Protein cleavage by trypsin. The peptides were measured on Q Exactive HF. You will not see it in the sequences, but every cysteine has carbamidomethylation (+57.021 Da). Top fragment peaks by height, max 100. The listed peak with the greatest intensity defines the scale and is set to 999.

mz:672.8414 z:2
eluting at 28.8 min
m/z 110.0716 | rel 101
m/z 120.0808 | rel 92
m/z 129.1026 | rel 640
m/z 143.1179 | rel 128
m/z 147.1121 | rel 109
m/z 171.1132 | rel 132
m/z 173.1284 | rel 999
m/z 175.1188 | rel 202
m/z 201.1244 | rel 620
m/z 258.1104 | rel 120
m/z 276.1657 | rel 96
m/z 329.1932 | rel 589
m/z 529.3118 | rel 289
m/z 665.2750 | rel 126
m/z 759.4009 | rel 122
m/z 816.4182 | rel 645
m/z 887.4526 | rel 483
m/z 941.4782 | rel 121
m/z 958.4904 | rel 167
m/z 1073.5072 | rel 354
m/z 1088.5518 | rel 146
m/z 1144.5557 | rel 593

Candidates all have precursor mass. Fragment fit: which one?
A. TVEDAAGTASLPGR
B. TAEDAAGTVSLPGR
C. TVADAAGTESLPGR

Result: C, TVADAAGTESLPGR.

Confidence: confident, 99%
Ions assigned: 143.1179 [internal-VA-CO] | 171.1132 [internal-VA] | 173.1284 [a2] | 175.1188 [y1] | 201.1244 [b2] | 258.1104 [internal-ADA] | 329.1932 [y3] | 529.3118 [y5] | 759.4009 [y7] | 816.4182 [y8] | 887.4526 [y9] | 941.4782 [y10-NH3] | 958.4904 [y10] | 1073.5072 [y11] | 1144.5557 [y12]